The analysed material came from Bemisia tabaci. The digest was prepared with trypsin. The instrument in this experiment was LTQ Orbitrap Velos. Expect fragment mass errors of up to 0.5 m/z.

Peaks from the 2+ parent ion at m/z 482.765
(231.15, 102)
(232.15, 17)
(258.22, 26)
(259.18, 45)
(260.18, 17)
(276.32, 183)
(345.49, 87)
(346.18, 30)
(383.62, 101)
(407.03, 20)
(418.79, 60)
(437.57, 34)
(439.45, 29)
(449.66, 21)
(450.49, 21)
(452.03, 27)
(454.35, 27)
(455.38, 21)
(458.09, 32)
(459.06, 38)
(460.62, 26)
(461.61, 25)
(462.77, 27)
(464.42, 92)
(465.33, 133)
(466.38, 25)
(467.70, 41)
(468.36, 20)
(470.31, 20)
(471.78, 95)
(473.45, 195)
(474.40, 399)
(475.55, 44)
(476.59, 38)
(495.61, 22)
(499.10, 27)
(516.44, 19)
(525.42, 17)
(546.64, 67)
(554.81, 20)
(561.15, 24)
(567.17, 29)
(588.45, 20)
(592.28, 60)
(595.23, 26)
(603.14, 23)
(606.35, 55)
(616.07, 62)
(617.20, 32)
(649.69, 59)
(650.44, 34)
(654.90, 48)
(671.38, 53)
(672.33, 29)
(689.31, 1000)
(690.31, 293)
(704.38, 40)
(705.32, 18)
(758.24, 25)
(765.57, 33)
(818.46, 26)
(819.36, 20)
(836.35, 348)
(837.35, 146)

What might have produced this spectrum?
KFPPFSNK
Match confidence: 0.99

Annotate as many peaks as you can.
- 258.22: b(2)-H2O+
- 259.18: b(2)-NH3+
- 276.32: b(2)+
- 345.49: y(6)++
- 470.31: b(4)+
- 592.28: y(5)+
- 671.38: y(6)-H2O+
- 689.31: y(6)+
- 690.31: y(6)+ 13C
- 704.38: b(6)+
- 705.32: b(6)+ 13C
- 836.35: y(7)+
- 837.35: y(7)+ 13C

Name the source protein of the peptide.
Calreticulin (BEMITA_LOCUS9608, A0A7S5LJX4), residues 78 to 85.

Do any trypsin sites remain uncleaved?
Missed after K1; count 1.